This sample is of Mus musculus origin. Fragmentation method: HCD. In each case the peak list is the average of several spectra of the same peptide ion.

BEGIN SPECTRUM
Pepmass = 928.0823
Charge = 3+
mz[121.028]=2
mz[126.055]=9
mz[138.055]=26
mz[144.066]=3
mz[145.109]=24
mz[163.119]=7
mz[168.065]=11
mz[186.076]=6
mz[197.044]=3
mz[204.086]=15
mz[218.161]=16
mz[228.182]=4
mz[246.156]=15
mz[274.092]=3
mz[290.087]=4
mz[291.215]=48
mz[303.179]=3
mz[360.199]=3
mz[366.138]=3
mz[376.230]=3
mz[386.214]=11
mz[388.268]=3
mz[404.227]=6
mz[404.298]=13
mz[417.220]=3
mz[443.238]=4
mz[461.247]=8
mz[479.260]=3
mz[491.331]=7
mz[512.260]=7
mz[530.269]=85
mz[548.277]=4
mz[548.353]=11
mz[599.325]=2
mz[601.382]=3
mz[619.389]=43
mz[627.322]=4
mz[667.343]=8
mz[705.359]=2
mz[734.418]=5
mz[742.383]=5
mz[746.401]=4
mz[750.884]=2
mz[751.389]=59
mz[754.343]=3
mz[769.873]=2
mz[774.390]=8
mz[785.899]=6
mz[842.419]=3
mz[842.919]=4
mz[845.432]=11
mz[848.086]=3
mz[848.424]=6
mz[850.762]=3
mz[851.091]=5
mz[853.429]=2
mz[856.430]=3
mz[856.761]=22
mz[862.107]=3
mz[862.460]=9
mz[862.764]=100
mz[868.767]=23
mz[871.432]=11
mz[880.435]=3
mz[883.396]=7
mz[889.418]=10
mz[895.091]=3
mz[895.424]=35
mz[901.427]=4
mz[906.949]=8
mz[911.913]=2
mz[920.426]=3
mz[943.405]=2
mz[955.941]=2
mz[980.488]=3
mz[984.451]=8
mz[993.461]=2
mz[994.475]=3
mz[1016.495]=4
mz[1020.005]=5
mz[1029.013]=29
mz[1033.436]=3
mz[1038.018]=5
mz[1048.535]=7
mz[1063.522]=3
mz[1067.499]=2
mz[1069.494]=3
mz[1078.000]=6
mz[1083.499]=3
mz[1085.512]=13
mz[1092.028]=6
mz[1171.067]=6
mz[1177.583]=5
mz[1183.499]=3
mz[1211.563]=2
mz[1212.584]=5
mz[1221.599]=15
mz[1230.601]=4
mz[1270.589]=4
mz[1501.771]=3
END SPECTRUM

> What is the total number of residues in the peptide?
It has 24 residues.

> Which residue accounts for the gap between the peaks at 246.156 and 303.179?
The match is glycine (G): gap 57.023, residue mass 57.021.

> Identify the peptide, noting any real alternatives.
[+144.1021]-TGTGS[+79.9663]PFAGNS[+79.9663]PAREGEQDAGSLK[+144.1021] 99%

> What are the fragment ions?
intact tag 145.11 | a1 218.16 | b1 246.16 | y1 291.22 | b2 303.18 | a3 376.23 | b3-H2O 386.21 | b3 404.23 | y2 404.30 | b4-H2O 443.24 | b4 461.25 | y3 491.33 | b5-H3PO4 530.27 | y4 548.35 | y5-H2O 601.38 | y5 619.39 | b6-H3PO4 627.32 | y11++ 667.34 | y6 734.42 | y13-H2O++ 742.38 | y13++ 751.39 | b14-H3PO4++ 754.34 | b7-H3PO4 774.39 | y14-H3PO4++ 785.90 | y15-H3PO4++ 842.92 | b8-H3PO4 845.43 | y16-H3PO4++ 871.43 | y15-NH3++ 883.40 | precursor-H3PO4+++ 895.42 | y17-H3PO4++ 906.95 | y16++ 920.43 | b8 943.41 | y17++ 955.94 | y18-H3PO4++ 980.49 | b10-H3PO4 1016.50 | y19-H3PO4++ 1029.01 | b19-H3PO4++ 1033.44 | y9 1048.54 | y19-NH3++ 1069.49 | y19++ 1078.00 | y10 1177.58 | b11-H3PO4 1183.50 | y13 1501.77

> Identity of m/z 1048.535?
The peak at m/z 1048.535 belongs to y9, i.e. the last 9 residues (GEQDAGSLK), charge 1+.

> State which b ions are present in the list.
b1, b2, b3, b4 and b8.